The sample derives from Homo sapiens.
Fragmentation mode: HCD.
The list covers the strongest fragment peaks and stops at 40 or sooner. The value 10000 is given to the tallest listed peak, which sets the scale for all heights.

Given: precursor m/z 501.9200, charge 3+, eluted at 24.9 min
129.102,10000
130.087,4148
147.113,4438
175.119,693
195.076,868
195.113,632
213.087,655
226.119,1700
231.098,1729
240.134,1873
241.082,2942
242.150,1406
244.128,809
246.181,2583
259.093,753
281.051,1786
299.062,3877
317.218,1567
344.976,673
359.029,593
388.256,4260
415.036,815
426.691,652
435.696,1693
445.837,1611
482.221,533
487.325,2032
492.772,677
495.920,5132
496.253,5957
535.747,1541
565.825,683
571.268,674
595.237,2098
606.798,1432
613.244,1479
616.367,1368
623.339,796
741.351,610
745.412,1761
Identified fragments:
147.113,y1
246.181,y2
317.218,y3
388.256,y4
487.325,y5
616.367,y6
745.412,y7
565.825,y10²⁺
623.339,y11²⁺
259.093,b2
129.102,y1-H2O
130.087,y1-NH3
492.772,y9-H2O²⁺
241.082,b2-H2O
613.244,b5-H2O
435.696,b7-H2O²⁺
231.098,a2
495.920,parent-H2O³⁺
496.253,parent-NH3³⁺
242.150,int VAA
244.128,int DK
Putative peptide: EEDKEKEEVAAVK
Confidence in the match: fairly confident
Mods: none | Formula: C63H106N16O26 | From protein: Sperm surface protein Sp17 (SPA17, Q15506)